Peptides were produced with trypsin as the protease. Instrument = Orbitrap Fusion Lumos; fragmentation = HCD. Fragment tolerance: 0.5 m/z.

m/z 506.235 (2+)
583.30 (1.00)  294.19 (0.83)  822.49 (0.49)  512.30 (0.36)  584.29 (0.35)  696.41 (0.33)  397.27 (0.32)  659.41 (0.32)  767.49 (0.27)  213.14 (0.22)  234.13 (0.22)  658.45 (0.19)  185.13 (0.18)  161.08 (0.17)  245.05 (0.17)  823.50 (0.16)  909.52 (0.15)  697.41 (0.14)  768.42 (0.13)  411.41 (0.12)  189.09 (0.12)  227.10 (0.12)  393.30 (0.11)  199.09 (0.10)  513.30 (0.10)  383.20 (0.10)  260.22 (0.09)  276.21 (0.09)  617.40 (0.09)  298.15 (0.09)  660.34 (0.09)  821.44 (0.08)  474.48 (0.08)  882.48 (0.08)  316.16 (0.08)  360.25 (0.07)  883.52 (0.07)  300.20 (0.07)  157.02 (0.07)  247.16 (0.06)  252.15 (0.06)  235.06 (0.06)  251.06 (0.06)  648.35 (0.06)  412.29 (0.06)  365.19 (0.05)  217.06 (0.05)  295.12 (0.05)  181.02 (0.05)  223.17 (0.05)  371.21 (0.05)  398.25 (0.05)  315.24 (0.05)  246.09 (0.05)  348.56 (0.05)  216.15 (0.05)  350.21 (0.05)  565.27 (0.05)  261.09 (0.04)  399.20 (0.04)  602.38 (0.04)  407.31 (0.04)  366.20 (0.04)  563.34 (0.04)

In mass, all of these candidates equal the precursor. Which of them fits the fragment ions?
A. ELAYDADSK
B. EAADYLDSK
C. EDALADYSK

C: EDALADYSK. Matched b and y ions: 2 for A, 2 for B and 10 for C.

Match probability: 99%
Assignments: y2 234.13; y3 397.27; y4 512.30; y5 583.30; y6 696.41; y7 767.49; y8 882.48; b2 245.05; b3 316.16; y2-H2O 216.15; y5-H2O 565.27; b2-H2O 227.10; b3-H2O 298.15; y3 isotope 398.25; y4 isotope 513.30; y5 isotope 584.29; y6 isotope 697.41; y7 isotope 768.42